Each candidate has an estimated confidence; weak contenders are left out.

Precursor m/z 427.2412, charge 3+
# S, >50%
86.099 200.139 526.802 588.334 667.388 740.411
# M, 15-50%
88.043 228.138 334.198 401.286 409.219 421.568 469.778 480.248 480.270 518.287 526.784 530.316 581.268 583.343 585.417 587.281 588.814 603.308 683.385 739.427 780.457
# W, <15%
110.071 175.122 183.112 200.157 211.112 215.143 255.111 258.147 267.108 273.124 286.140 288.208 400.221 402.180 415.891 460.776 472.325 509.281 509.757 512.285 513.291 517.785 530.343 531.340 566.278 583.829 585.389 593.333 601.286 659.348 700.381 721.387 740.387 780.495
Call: NLNGTLHELLR
Match probability: 90%
PTMs: none
Theoretical neutral mass: 1278.7044 Da
Explained intensity: 42%
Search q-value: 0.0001
Source protein: Delta-1-pyrroline-5-carboxylate synthase (ALDH18A1, P54886)
Order taken from the database: G4-L6
Peak labels:
175.12: y1 +R
288.21: y2 +L
401.29: y3 +L
530.34: y4 +E
667.39: y5 +H
334.20: y5^2+
469.78: y8^2+ +GTL
526.80: y9^2+ +N
583.34: y10^2+ +L
228.14: b2 +NL
460.78: y8-H2O^2+
517.79: y9-H2O^2+
518.29: y9-NH3^2+
211.11: b2-NH3
200.14: a2
421.57: parent-NH3^3+
255.11: int. NGT-H2O
273.12: int. NGT
86.10: immonium L/I
110.07: immonium H

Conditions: Origin (species): Homo sapiens. Conditions of this sample: strain: 201B7 induced pluripotent stem cell line (passage 32); material: cell lysate tryptic digest. Proteins were digested with trypsin. Measured on TripleTOF 5600.